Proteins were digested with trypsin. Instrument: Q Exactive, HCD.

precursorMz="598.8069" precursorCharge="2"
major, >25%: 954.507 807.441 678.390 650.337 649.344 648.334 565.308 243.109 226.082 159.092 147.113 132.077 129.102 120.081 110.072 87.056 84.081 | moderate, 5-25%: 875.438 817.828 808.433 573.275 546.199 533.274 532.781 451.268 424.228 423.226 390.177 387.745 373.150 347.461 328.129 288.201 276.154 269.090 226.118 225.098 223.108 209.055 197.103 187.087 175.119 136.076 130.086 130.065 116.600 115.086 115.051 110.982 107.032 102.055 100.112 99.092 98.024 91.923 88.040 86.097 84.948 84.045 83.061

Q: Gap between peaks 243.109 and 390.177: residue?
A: The residue matching the gap of 147.068 is phenylalanine (F), residue mass 147.068.

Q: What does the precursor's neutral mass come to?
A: (m/z − 1.00728) × 2 = 1195.599 Da.

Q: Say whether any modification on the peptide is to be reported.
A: None.

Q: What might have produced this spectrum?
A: NQFELNYLR (99%)

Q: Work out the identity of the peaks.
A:
84.045: Imm-E-H2O
86.097: Imm-L/I
87.056: a1
102.055: Imm-E
120.081: Imm-F
136.076: Imm-Y
175.119: y1
225.098: b2-H2O
226.082: b2-NH3
243.109: b2
288.201: y2
373.150: b3-NH3
390.177: b3
451.268: y3
532.781: y8-H2O++
533.274: y8-NH3++
565.308: y4
678.390: y5
807.441: y6
954.507: y7

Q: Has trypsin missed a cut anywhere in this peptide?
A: No missed sites.

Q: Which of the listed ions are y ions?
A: y1, y2, y3, y4, y5, y6 and y7.

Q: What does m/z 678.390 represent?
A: m/z 678.390 represents y5, namely the last 5 residues (LNYLR), charge 1+.

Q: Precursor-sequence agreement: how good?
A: Theoretical m/z 598.8066; mass error +0.6 ppm.